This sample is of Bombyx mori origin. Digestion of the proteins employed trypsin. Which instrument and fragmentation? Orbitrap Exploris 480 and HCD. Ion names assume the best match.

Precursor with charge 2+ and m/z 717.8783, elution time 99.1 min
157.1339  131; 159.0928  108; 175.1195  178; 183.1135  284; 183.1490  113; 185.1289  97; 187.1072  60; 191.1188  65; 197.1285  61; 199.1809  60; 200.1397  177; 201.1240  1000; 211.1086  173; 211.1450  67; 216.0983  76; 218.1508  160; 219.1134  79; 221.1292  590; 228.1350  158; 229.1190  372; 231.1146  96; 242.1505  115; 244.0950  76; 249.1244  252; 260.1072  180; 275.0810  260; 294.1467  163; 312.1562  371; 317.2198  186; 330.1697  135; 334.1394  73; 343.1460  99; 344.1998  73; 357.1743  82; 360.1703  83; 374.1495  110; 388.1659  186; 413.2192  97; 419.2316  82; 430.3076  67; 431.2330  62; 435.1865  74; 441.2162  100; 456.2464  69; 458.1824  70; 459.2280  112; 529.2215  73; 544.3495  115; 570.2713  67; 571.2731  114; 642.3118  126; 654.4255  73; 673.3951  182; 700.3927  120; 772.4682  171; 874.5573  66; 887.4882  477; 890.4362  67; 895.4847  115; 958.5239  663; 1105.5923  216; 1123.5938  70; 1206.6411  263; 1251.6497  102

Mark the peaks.
  218.1508 y2
  317.2198 y3
  430.3076 y4
  544.3495 y5
  673.3951 y6
  772.4682 y7
  887.4882 y8
  958.5239 y9
  1105.5923 y10
  1206.6411 y11
  229.1190 b2
  330.1697 b3
  200.1397 y2-18
  211.1086 b2-18
  312.1562 b3-18
  459.2280 b4-18
  201.1240 a2
  191.1188 int FA-28
  216.0983 int EN-28
  219.1134 int FA
  221.1292 int TF-28
  228.1350 int NI
  231.1146 int TF-18
  244.0950 int EN
  249.1244 int TF
  334.1394 int FAD
  419.2316 int VTFA
  435.1865 int TFAD
  456.2464 int VENI

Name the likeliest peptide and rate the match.
EVTFADVENIVAK, probability 0.99
Apparently also in the isolation window: LAGADIETYLLEK/2 at m/z 718.39, with b2 185.1289, b3 242.1505, y7 895.4847, y9 1123.5938, y11 1251.6497